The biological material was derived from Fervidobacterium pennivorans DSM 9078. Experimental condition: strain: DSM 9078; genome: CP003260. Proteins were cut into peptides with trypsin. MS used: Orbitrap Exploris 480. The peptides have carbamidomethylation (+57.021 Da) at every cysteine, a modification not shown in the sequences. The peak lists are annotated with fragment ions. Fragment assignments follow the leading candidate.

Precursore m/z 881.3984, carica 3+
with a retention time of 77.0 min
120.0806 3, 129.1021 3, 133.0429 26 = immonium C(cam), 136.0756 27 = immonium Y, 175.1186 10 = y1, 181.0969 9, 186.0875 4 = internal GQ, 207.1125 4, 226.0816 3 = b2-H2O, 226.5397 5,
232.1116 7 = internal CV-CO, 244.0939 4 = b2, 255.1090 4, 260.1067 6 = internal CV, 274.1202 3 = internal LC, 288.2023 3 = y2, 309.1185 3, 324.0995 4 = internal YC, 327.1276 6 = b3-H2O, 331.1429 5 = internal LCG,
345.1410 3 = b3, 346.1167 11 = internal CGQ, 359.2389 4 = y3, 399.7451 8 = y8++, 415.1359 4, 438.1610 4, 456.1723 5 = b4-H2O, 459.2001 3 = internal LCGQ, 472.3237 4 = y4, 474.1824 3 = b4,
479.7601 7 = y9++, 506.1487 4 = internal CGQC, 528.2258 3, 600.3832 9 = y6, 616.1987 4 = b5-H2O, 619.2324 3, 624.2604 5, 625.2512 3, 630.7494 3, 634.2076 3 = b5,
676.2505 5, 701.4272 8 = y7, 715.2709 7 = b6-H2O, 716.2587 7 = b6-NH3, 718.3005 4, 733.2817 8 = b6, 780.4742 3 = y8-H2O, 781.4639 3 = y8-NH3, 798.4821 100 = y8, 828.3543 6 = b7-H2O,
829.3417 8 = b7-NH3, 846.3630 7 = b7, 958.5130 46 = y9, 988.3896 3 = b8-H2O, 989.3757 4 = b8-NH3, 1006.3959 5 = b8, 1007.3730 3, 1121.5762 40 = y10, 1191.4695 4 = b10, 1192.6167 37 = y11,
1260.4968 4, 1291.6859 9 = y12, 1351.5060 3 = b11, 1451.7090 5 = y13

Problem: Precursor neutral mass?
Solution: Neutral mass = 3 × (m/z − 1.00728) = 2641.173 Da.

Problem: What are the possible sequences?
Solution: {"ENTECVLCGQCVAYCPTGALAIR": "99%"}

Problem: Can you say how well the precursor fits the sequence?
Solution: m/z (calc) = 881.3992; error = -0.9 ppm.

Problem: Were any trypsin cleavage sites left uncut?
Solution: Missed cleavages: none.

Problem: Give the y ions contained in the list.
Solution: y1, y2, y3, y4, y6, y7, y8, y9, y10, y11, y12 and y13.

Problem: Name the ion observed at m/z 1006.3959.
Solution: The peak at m/z 1006.3959 is assigned to b8, which represents the first 8 residues (ENTECVLC), charge 1+.